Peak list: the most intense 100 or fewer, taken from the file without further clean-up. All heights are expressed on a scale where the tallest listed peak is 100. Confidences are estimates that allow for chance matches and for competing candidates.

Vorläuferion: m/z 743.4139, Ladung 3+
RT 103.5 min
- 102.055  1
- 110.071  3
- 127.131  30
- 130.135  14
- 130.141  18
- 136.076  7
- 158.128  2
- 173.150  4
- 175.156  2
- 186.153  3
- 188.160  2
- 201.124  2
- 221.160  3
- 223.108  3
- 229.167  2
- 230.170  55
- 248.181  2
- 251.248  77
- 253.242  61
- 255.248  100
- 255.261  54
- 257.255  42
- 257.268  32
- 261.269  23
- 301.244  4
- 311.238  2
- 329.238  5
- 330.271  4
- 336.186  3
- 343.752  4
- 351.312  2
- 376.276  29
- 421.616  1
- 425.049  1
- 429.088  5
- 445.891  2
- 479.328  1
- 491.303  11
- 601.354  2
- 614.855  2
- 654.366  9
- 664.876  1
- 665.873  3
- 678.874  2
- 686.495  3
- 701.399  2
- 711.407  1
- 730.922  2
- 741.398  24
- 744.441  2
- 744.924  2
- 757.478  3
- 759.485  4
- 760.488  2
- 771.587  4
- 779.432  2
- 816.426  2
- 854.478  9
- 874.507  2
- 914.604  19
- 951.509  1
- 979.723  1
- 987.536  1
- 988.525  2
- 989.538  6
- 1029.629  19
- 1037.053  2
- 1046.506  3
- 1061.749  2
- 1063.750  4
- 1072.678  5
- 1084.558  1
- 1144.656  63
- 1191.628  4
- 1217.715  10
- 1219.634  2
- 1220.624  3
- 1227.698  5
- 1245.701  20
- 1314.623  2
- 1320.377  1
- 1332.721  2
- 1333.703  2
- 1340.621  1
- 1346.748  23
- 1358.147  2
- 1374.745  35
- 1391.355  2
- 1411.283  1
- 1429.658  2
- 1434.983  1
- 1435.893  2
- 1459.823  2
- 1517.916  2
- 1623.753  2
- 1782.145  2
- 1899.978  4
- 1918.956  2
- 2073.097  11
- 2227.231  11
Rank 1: [TMT6plex]-VK[TMT6plex]LDDDTEISYDK[TMT6plex]
Estimated confidence: almost certain
Mods: a TMT 6/10/11-plex tag on the N-terminus, a TMT 6/10/11-plex tag on K2 and a TMT 6/10/11-plex tag on K13
Elemental formula: C90[13C]12H165N18[15N]3O33
Precursor error: +0.3 ppm
Bonds covered: 12 of 12
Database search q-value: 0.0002
Protein match: Apoptosis-inducing factor 1, mitochondrial (A0A3Q2GLN5)
Neutral mass: 2227.220 Da
Residues whose order the peaks leave open: none
Peak labels:
102.055 imm(E)
127.131 reporter
130.135 reporter
130.141 reporter
136.076 imm(Y)
230.170 tag ion
301.244 a1+
329.238 b1+
343.752 b2++
376.276 y1+
491.303 y2+
654.366 y3+
678.874 b8-H2O++
686.495 b2+
701.399 int(K[TMT6plex]LDD)
741.398 y4+
771.587 a3+
779.432 b10-NH3++
854.478 y5+
914.604 b4+
1029.629 b5+
1084.558 y7+
1144.656 b6+
1217.715 a7+
1227.698 b7-H2O+
1245.701 b7+
1314.623 y9+
1346.748 a8+
1374.745 b8+
1429.658 y10+
1899.978 y12+

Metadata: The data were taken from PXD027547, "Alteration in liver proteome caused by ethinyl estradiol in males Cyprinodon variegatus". Source organism: Cyprinodon variegatus. The sample: run type: fraction series; material: liver; sex: male; TMT mix: 5 ethinyl estradiol 100 ng/L pools and 5 solvent control (DMSO) pools; time: 7 days exposure. The proteins were cleaved with trypsin. The instrument used was LTQ Orbitrap Elite.